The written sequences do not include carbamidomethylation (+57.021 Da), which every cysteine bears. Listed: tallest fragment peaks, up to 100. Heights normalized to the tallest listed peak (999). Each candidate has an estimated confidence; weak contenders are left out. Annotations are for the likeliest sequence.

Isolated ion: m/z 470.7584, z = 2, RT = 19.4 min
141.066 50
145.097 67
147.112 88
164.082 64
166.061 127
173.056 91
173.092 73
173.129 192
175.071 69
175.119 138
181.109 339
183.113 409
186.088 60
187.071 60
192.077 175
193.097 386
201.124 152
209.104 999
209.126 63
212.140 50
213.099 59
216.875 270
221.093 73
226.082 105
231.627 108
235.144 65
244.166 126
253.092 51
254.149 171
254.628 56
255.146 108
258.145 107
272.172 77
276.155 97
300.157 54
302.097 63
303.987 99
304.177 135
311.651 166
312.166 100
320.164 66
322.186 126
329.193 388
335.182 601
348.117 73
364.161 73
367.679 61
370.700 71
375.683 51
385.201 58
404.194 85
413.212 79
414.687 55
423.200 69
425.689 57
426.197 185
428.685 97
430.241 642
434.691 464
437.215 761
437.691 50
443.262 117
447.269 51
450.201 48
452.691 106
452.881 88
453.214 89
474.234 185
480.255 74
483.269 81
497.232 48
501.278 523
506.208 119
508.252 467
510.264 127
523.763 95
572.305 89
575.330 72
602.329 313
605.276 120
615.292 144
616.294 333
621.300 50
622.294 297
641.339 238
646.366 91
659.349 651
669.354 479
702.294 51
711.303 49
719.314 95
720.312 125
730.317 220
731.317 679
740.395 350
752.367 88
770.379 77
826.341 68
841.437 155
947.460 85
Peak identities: 147.112 is y1; 173.129 is a2; 183.113 is b2-H2O; 201.124 is b2; 244.166 is y2; 254.149 is b3-H2O; 335.182 is y6++; 370.700 is y7++; 443.262 is y4; 572.305 is y5; 669.354 is y6; 740.395 is y7; 841.437 is y8
Rank 1: VTAPEAQPK
Conf.: 0.99
Modified residues: none; Explained intensity: 18%; Backbone bonds with an ion: 7 of 8; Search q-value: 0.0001; Residues whose order the peaks leave open: A6-Q7
Likely co-fragmented peptide: HALDANQGTATGPR (3+, m/z 470.24): 175.119 is y1; 209.104 is b2; 272.172 is y2; 322.186 is b3; 329.193 is y3; 430.241 is y4; 437.215 is b4; 501.278 is y5; 508.252 is b5; 602.329 is y6; 622.294 is b6; 659.349 is y7

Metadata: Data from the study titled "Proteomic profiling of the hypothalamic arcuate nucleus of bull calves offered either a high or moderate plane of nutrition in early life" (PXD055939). This one is from Bos taurus. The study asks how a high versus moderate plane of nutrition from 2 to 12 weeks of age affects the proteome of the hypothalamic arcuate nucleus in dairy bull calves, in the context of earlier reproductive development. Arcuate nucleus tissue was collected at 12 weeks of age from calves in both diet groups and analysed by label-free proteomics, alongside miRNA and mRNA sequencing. Protease used: trypsin. Spectra were acquired by HCD fragmentation; the instrument was Q Exactive HF.